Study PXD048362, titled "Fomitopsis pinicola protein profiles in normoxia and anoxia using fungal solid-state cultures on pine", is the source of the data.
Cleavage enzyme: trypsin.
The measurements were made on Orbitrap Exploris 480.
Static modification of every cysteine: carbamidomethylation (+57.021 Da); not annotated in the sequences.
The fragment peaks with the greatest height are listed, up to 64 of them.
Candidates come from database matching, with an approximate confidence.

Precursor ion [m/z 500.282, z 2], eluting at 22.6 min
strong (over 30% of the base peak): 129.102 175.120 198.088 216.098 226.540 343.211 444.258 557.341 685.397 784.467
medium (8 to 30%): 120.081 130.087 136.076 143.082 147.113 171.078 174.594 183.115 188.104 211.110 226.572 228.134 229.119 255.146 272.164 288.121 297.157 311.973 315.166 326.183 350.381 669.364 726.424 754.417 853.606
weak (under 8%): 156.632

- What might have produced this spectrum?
    NTVQLTPAR (99%)

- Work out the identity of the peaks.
  m/z 685.397: y6
m/z 557.341: y5
m/z 216.098: b2
m/z 175.120: y1
m/z 784.467: y7
m/z 343.211: y3
m/z 198.088: b2-18
m/z 444.258: y4
m/z 188.104: a2
m/z 326.183: y3-17
m/z 297.157: b3-18
m/z 754.417: b7
m/z 315.166: b3
m/z 228.134: VQ internal

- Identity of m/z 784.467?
  What appears at m/z 784.467 is y7, namely the last 7 residues (VQLTPAR), charge 1+.

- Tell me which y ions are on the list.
  y1, y3, y4, y5, y6 and y7.